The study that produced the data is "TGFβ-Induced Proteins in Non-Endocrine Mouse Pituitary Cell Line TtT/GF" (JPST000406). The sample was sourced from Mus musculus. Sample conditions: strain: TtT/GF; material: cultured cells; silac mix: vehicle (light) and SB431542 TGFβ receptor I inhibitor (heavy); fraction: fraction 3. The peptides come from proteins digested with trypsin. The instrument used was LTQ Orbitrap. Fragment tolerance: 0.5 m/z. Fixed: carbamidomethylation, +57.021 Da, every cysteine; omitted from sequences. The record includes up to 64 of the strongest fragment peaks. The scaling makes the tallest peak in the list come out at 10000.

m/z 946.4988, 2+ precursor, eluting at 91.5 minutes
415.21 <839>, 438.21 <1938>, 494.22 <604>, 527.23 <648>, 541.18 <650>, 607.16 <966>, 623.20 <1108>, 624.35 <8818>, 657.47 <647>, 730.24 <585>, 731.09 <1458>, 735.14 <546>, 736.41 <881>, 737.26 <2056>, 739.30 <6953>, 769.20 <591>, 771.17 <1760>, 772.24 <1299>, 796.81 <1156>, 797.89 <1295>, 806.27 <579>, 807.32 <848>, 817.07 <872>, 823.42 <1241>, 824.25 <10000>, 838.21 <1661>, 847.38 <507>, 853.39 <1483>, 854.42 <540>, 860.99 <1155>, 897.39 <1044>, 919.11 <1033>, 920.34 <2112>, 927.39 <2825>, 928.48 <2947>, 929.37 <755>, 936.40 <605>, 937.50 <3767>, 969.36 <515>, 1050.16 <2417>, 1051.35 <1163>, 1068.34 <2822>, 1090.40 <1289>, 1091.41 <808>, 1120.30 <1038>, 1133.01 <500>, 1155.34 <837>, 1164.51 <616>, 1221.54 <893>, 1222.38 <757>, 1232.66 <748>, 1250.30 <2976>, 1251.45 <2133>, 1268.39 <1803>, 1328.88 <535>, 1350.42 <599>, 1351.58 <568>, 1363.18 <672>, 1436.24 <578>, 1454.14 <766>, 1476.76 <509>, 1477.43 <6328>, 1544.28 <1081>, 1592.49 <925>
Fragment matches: 438.21 -> y4, 624.35 -> y5 +W, 737.26 -> y6 +I, 824.25 -> y7 +S, 1164.51 -> y10 +NII, 1477.43 -> y13 +PES, 739.30 -> y13^2+, 1592.49 -> y14 +D, 796.81 -> y14^2+, 853.39 -> y15^2+ +I, 415.21 -> b4, 1068.34 -> b10, 1155.34 -> b11 +S, 1268.39 -> b12 +I, 607.16 -> y5-NH3, 806.27 -> y7-H2O, 807.32 -> y7-NH3, 920.34 -> y8-NH3, 730.24 -> y13-H2O^2+, 494.22 -> b5-H2O, 623.20 -> b6-H2O
Proposed peptide: VSIDPESNIISIWNNGK(+6) - 0.99
PTMs: a heavy SILAC label on K17
Elemental formula: C77[13C]6H132N22O28
Monoisotopic mass: 1890.9783 Da
Error: +2.5 ppm
Bonds covered: 8 of 16
Protein match: DNA topoisomerase 2-beta (Top2b, Q64511)
Species: Mus musculus
Residues whose order the peaks leave open: V1-S2, P5-S7, N8-I10, N14-K17